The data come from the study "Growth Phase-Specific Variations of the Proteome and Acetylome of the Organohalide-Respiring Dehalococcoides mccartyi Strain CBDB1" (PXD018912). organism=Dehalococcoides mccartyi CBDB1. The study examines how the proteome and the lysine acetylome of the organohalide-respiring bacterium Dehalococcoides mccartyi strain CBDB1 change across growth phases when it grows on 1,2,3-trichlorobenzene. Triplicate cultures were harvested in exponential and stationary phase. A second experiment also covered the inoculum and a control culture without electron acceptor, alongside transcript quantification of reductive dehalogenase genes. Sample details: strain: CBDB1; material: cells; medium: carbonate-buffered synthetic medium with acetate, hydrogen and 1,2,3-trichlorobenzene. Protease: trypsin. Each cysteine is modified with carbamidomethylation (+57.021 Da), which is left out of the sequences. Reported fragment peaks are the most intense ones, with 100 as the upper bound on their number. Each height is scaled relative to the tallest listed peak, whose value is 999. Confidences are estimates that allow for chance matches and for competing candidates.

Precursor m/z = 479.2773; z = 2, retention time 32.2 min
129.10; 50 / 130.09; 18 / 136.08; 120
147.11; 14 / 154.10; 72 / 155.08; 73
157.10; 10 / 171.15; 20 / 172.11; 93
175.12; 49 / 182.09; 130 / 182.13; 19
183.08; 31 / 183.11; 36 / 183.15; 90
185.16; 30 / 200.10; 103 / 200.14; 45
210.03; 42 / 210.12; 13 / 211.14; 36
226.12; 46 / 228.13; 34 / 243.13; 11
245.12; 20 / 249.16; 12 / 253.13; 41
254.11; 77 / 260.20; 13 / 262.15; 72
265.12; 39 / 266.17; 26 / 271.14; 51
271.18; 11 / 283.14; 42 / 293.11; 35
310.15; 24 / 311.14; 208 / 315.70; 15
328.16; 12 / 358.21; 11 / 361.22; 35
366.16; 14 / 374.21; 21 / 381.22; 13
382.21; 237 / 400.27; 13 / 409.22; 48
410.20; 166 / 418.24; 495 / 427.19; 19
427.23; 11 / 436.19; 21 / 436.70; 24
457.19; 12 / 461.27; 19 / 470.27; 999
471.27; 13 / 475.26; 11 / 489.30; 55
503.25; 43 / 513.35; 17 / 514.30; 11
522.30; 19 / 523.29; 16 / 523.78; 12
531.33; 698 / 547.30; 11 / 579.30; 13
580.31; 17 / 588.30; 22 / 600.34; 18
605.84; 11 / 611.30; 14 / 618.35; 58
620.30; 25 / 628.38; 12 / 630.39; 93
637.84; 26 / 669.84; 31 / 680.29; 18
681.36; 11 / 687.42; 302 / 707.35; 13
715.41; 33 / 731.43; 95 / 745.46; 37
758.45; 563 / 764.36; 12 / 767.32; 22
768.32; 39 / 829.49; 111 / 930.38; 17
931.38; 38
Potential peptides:
  QAAGVLGVSR | very strong, 99%
Mods: none
Chemical formula: C40H72N14O13
Matched intensity: 70%
Backbone bonds with an ion: 9 of 9
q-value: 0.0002
Source protein: PIG-L family deacetylase (cbdbA962, A0A916KML0)
Neutral mass: 956.540 Da
Peak assignments: 129.10: GV-CO internal | 157.10: GV internal | 172.11: a2 | 175.12: y1 | 182.09: b2-H2O | 183.08: b2-NH3 | 200.10: b2 | 228.13: AGV internal | 245.12: y2-NH3 | 253.13: b3-H2O | 254.11: b3-NH3 | 262.15: y2 | 266.17: y5 2+ | 271.14: b3 | 310.15: b4-H2O | 311.14: b4-NH3 | 315.70: y6 2+ | 328.16: b4 | 361.22: y3 | 409.22: b5-H2O | 410.20: b5-NH3 | 418.24: y4 | 427.23: b5 | 470.27: p-H2O 2+ | 514.30: y5-NH3 | 522.30: b6-H2O | 523.29: b6-NH3 | 531.33: y5 | 580.31: b7-NH3 | 630.39: y6 | 687.42: y7 | 758.45: y8 | 829.49: y9